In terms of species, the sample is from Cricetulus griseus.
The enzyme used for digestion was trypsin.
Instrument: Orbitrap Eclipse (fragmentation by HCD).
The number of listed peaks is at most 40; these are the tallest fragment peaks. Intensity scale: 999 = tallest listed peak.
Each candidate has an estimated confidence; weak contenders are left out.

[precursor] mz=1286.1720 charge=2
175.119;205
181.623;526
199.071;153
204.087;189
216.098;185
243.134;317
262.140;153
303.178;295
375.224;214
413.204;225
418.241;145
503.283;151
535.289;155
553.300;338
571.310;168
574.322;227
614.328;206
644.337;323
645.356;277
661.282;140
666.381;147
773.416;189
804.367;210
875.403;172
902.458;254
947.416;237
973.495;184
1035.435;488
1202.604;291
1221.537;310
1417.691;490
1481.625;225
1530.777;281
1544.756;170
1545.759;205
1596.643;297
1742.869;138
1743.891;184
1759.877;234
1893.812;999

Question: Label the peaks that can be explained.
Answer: 262.140 [y2], 375.224 [y3], 503.283 [y4], 574.322 [y5], 645.356 [y6], 773.416 [y7], 902.458 [y8], 973.495 [y9], 1202.604 [y11], 1417.691 [y13], 1530.777 [y14], 1759.877 [y16], 243.134 [b2], 571.310 [b5], 1742.869 [y16-NH3], 553.300 [b5-H2O], 666.381 [b6-H2O]

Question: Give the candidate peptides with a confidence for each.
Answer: ELINTLQTQLSQTQAEQAAQLDK, 99%

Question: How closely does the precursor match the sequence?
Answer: Theory gives m/z 1286.1667; the error is then +4.1 ppm.

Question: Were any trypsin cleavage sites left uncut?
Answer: Count: 0.

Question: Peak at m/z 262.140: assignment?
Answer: Assignment for m/z 262.140: y2, i.e. the last 2 residues (DK), charge 1+.